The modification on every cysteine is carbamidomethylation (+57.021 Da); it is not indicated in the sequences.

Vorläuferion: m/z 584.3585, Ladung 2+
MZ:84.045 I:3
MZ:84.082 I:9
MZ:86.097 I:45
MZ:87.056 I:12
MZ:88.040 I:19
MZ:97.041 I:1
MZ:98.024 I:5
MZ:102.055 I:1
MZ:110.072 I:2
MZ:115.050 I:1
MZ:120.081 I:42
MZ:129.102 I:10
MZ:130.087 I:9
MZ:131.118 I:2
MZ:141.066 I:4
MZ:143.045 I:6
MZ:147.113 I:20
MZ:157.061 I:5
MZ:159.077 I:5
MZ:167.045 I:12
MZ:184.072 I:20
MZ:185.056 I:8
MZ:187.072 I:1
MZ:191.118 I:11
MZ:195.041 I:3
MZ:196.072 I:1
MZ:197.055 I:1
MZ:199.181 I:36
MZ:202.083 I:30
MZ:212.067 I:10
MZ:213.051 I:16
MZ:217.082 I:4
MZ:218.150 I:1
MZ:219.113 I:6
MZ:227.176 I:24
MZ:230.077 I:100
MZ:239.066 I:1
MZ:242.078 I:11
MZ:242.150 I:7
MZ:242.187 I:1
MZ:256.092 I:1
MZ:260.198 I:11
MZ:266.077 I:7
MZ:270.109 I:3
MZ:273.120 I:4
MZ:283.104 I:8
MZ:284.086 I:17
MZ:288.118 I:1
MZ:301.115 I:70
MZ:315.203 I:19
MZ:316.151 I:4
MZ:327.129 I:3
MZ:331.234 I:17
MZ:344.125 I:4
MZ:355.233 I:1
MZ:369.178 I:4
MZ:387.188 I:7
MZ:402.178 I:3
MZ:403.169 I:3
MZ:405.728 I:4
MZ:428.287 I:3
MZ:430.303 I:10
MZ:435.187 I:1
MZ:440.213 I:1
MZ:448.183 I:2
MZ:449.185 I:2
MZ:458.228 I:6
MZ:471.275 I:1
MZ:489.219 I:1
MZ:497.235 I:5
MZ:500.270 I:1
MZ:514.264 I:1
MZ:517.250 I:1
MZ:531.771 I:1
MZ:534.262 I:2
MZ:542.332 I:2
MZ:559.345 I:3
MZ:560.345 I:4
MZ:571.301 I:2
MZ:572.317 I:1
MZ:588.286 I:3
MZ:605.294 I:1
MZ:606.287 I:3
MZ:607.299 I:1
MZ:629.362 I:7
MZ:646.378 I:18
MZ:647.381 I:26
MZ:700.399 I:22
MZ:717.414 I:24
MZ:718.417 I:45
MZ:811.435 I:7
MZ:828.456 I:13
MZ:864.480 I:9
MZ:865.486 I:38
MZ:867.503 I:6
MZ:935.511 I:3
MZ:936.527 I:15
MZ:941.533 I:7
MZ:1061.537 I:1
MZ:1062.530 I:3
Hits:
- LLIQASNLPAK	55%
- LLLQASNLPAK	40%
Mass alone cannot separate the I and L versions.
Interpreted peaks (first sequence):
mz,ion
84.045,immonium Q-NH3
84.082,immonium K-NH3
86.097,immonium L/I
87.056,immonium N
129.102,y1-H2O
130.087,y1-NH3
147.113,y1
199.181,a2
218.150,y2
227.176,b2
273.120,internal-ASN
315.203,y3
355.233,internal-LIQ
405.728,y8-H2O(2+)
428.287,y4
471.275,y9(2+)
542.332,y5
629.362,y6
700.399,y7
811.435,y8-NH3
828.456,y8

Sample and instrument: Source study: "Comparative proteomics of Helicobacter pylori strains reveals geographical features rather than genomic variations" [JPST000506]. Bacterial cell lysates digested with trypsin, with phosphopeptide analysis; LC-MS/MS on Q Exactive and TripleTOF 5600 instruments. Sample conditions: organism: Helicobacter pylori. The protease used was trypsin.